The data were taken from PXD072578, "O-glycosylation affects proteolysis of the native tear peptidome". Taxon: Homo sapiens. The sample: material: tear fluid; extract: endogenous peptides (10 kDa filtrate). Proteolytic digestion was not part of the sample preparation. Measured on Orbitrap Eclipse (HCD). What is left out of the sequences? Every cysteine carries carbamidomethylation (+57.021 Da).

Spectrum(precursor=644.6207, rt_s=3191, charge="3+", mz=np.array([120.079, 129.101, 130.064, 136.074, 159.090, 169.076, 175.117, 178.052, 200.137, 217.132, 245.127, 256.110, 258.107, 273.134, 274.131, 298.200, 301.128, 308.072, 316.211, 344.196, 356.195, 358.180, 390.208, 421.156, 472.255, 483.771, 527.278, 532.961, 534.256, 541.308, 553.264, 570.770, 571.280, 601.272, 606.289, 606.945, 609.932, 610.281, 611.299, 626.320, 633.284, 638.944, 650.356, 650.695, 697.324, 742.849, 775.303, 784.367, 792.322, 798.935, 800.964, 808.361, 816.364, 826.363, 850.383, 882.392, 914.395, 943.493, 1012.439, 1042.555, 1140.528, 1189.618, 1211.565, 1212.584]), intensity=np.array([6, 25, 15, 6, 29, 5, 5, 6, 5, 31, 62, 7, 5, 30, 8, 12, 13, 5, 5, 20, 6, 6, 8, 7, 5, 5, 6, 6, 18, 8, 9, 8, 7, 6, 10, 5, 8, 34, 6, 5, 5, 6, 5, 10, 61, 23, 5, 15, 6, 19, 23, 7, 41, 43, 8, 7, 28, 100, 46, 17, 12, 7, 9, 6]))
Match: NWM(ox)CLAKWESGYNTR - near certain
Theoretical neutral mass: 1930.8454 Da
Cleavages seen: 11 of 14
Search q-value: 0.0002
Measured neutral mass: 1930.840 Da
Order taken from the database: N1-W2, C4-L5, N13-T14
Fragment annotation: 175.117 is y1 | 390.208 is y3 | 553.264 is y4 | 610.281 is y5 | 697.324 is y6 | 826.363 is y7 | 1012.439 is y8 | 1140.528 is y9 | 570.770 is y9++ | 1211.565 is y10 | 606.289 is y10++ | 742.849 is y12++ | 816.364 is y13++ | 301.128 is b2 | 792.322 is b6 | 808.361 is y7-H2O | 784.367 is y13-CH4SO++ | 273.134 is a2 | 638.944 is prec-NH3+++ | 421.156 is internal M(ox)CL | 136.074 is imm(Y) | 159.090 is imm(W)